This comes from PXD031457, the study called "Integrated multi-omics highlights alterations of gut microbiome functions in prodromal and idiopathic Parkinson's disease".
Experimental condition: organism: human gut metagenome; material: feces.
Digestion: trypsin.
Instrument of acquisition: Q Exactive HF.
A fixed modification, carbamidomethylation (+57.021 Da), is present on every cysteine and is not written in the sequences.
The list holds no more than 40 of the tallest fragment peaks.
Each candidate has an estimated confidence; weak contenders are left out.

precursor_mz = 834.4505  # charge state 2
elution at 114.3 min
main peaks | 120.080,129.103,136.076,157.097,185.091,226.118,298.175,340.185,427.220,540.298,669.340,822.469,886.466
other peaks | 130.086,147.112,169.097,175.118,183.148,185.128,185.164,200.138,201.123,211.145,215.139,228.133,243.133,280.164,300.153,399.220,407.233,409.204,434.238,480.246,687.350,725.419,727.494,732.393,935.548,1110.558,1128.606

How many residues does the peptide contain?
Residue count: 15.

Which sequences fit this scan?
SPLEIELPGPLDM[Oxidation]LK [0.99]

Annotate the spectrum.
* 886.466 = y8
* 822.469 = y8-CH4SO
* 427.220 = b4
* 340.185 = PLE internal
* 298.175 = b3
* 185.091 = b2
* 157.097 = a2
* 669.340 = b6
* 540.298 = b5
* 129.103 = y1-H2O
* 211.145 = PL internal
* 147.112 = y1
* 183.148 = PL-CO internal
* 480.246 = PGPLD internal
* 732.393 = y6
* 280.164 = b3-H2O
* 725.419 = y7-CH4SO
* 407.233 = y3
* 130.086 = y1-NH3
* 399.220 = a4
* 243.133 = LE internal
* 215.139 = LE-CO internal
* 935.548 = y9-CH4SO
* 409.204 = b4-H2O
* 1128.606 = y10

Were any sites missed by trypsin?
Missed sites: 0.

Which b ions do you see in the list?
b2, b3, b4, b5 and b6.

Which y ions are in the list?
y1, y3, y6, y8 and y10.